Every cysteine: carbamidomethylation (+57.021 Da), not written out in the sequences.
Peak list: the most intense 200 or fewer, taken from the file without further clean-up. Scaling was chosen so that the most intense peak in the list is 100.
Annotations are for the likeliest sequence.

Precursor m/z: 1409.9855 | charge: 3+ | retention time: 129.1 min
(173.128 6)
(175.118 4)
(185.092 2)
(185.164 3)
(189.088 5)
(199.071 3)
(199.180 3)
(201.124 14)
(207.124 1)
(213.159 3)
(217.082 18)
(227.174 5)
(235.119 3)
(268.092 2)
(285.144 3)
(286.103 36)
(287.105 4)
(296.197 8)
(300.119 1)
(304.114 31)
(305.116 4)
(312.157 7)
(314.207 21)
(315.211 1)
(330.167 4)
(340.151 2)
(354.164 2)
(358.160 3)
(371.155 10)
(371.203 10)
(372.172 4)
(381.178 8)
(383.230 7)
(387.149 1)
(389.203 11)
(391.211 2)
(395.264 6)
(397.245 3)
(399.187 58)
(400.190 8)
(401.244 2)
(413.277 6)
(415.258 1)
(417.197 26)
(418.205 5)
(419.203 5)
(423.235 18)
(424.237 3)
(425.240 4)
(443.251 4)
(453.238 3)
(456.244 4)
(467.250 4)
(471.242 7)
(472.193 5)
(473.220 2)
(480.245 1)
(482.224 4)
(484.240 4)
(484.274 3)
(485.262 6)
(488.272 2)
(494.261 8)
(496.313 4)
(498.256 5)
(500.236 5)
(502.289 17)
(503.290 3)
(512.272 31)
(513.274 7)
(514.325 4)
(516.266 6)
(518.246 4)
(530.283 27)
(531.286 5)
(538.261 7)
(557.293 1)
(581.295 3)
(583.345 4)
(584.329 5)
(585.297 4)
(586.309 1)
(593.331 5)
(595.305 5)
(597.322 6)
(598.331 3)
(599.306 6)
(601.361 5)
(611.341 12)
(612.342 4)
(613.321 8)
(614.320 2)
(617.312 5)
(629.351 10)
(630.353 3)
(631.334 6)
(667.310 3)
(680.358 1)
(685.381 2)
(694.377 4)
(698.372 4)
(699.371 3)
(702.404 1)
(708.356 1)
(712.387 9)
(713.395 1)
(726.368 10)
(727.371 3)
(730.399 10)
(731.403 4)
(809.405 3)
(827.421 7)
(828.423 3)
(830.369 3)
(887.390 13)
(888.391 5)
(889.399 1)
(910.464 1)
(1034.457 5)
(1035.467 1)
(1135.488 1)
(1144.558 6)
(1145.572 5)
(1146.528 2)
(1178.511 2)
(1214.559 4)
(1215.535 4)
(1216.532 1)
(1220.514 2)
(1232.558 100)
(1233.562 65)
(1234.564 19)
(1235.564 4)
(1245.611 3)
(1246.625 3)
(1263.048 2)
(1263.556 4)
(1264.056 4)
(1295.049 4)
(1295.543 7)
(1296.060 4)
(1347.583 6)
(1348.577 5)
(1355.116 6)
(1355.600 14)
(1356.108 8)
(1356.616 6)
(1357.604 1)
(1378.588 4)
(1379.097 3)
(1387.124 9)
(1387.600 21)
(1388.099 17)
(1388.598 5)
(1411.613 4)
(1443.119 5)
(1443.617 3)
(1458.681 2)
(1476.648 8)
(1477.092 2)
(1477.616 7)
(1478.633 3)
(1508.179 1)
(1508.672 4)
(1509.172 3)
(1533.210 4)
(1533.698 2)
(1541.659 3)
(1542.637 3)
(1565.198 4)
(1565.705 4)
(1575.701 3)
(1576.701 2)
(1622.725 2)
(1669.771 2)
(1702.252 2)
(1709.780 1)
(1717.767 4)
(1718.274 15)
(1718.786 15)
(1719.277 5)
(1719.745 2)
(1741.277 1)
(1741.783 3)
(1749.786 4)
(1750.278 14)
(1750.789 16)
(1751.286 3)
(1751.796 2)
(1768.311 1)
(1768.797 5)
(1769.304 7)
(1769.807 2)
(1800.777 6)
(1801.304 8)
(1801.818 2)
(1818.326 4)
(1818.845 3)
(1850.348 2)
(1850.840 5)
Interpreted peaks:
- 173.13: int(SL-CO)
- 175.12: y1+
- 185.09: int(PS)
- 185.16: int(LV-CO)
- 189.09: a2+
- 199.07: b2-H2O+
- 199.18: int(LL-CO)
- 201.12: int(SL)
- 207.12: int(PH-CO)
- 213.16: int(LV)
- 217.08: b2+
- 227.17: int(LL)
- 235.12: int(PH)
- 286.10: b3-H2O+
- 287.11: b3-H2O+ isotope
- 296.20: int(SLL-H2O)
- 304.11: b3+
- 305.12: b3+ isotope
- 312.16: int(ESL-H2O)
- 314.21: int(SLL)
- 315.21: int(SLL) isotope
- 330.17: int(ESL)
- 371.16: int(PSAD)
- 389.20: a4+
- 399.19: b4-H2O+
- 400.19: b4-H2O+ isotope
- 413.28: int(SLLV)
- 417.20: b4+
- 418.21: b4+ isotope
- 419.20: int(PSPH)
- 423.24: y3+
- 424.24: y3+ isotope
- 443.25: int(ESLL)
- 471.24: int(DILE)
- 484.24: int(PSADI)
- 502.29: a5+
- 503.29: a5+ isotope
- 512.27: b5-H2O+
- 513.27: b5-H2O+ isotope
- 530.28: b5+
- 531.29: b5+ isotope
- 538.26: y4+
- 597.32: int(PSADIL)
- 598.33: int(PSADIL) isotope
- 611.34: b6-H2O+
- 612.34: b6-H2O+ isotope
- 629.35: b6+
- 630.35: b6+ isotope
- 667.31: y5+
- 702.40: a7+
- 712.39: b7-H2O+
- 713.40: b7-H2O+ isotope
- 730.40: b7+
- 731.40: b7+ isotope
- 830.37: y6+
- 887.39: y7+
- 888.39: y7+ isotope
- 889.40: y7+ 2nd isotope
- 1034.46: y8+
- 1035.47: y8+ isotope
- 1214.56: y10-H2O+
- 1215.54: y10-NH3+
- 1216.53: y10-NH3+ isotope
- 1232.56: y10+
- 1233.56: y10+ isotope
- 1234.56: y10+ 2nd isotope
- 1235.56: y10+ 3rd isotope
- 1295.05: y21++
- 1295.54: y21++ isotope
- 1347.58: y11+
- 1348.58: y11+ isotope
- 1378.59: y23-NH3++
- 1379.10: y23-NH3++ isotope
- 1443.12: y24-NH3++
- 1443.62: y24-NH3++ isotope
- 1508.18: y25++
- 1508.67: y25++ isotope
- 1509.17: y25++ 2nd isotope
- 1575.70: y13+
- 1576.70: y13+ isotope
- 1741.28: y30-NH3++
- 1741.78: y30-NH3++ isotope
- 1749.79: y30++
- 1750.28: y30++ isotope
- 1750.79: y30++ 2nd isotope
- 1751.29: y30++ 3rd isotope
Best hit: SESLLVTPSADILEPSPHPDM(ox)LCFVEDPTFGYEDFTR
Estimated confidence: almost certain
Mods: oxidation on M21
Share of listed intensity explained: 63%
Cleavages seen: 18 of 36
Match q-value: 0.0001
Protein match: Sestrin-2 (SESN2, P58004)
Taxon: Homo sapiens
Measured neutral mass: 4226.935 Da

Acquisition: The sample was sourced from Homo sapiens. Sample details: strain: HepG2; material: cell lysate; extract: anti-Flag pull-down; time: 24 h after adenovirus. Cleavage enzyme: trypsin. Setup: Orbitrap Fusion, HCD.